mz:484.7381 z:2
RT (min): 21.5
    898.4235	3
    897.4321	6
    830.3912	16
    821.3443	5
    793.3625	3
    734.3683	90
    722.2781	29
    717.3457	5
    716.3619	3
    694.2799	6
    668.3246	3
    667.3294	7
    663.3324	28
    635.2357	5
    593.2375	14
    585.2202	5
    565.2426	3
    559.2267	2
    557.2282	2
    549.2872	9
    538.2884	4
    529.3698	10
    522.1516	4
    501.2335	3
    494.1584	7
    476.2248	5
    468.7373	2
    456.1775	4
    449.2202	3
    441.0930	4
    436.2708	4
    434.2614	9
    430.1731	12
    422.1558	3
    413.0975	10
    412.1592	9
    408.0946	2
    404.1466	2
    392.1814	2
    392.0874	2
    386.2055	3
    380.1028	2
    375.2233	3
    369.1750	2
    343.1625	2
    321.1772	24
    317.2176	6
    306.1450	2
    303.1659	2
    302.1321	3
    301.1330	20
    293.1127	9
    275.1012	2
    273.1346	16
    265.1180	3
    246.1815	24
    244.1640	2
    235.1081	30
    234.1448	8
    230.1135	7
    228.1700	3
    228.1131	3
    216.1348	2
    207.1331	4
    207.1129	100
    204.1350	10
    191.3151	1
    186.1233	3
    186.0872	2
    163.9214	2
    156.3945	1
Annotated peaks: 234.1448 is y2 +SK | 321.1772 is y3 +S | 434.2614 is y4 +I | 549.2872 is y5 +D | 663.3324 is y6 +N | 734.3683 is y7 +A | 897.4321 is y8 +Y | 449.2202 is y8^2+ | 235.1081 is b2 +AY | 306.1450 is b3 +A | 216.1348 is y2-H2O | 303.1659 is y3-H2O | 716.3619 is y7-H2O | 717.3457 is y7-NH3 | 207.1129 is a2 | 476.2248 is prec-NH3^2+ | 186.0872 is int(AN) | 343.1625 is int(NDI)
Call: AYANDISSK
Conf.: confident
Other candidates: none
PTMs: none
Formula: C41H65N11O16
Monoisotopic mass: 967.4611 Da
Precursor mass error: +0.6 ppm
Explained intensity: 51%
Cleavages seen: 7 of 8
Protein's organism: Aquifex aeolicus
Measured neutral mass: 967.462 Da
Stretches of unproven order: S8-K9
Further peaks fit a co-eluting peptide: HYEYEVK (2+), giving 246.1815 is y2 | 375.2233 is y3 | 430.1731 is b3 | 538.2884 is y4 | 593.2375 is b4 | 667.3294 is y5 | 722.2781 is b5 | 821.3443 is b6 | 830.3912 is y6

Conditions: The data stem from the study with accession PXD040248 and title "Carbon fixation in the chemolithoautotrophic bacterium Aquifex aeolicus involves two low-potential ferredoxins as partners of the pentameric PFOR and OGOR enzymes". The origin of the sample is Aquifex aeolicus. Sample details: strain: VF5; material: cells; medium: SME mineral medium with H2/CO2 and thiosulfate; time: late exponential phase; extract: soluble fraction. Enzymatic digestion was performed using trypsin. The peptide ions were fragmented by HCD; the mass spectrometer was Q Exactive.